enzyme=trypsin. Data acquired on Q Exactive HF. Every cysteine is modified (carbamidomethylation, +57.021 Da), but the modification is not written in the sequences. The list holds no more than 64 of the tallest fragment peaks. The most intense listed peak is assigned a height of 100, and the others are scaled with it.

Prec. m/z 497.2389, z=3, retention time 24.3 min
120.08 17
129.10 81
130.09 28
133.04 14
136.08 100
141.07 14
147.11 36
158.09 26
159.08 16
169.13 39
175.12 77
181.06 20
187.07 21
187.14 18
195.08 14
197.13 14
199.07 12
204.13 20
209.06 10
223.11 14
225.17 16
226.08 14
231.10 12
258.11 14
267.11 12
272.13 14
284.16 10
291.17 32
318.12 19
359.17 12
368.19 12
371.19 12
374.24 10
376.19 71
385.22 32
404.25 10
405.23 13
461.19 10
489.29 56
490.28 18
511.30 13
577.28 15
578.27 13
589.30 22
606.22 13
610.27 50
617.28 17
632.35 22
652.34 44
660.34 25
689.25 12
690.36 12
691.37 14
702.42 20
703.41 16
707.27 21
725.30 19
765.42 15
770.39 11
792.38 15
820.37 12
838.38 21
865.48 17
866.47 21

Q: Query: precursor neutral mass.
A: The expression (m/z − 1.00728) × 3 evaluates to 1488.695 Da.

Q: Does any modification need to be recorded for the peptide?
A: Negative.

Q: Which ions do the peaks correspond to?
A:
| m/z | ion |
|---|---|
| 175.12 | y1+ +R |
| 376.19 | y3+ +SN |
| 489.29 | y4+ +L |
| 652.34 | y5+ +Y |
| 765.42 | y6+ +L |
| 866.47 | y7+ +T |
| 838.38 | b7+ |
| 158.09 | y1-NH3+ |
| 359.17 | y3-NH3+ |
| 606.22 | b5-H2O+ |
| 707.27 | b6-H2O+ |
| 820.37 | b7-H2O+ |
| 231.10 | a2+ |
| 136.08 | immonium Y |

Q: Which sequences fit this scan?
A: EENNHTLYLSNR
Conf.: 0.99
Likely co-fragmented peptide: GEALIHVAGK, 2+, precursor 497.79. Ions: y1+ 147.11, b2+ 187.07, y2+ 204.13, b3+ 258.11, b4+ 371.19, y4+ 374.24, y5+ 511.30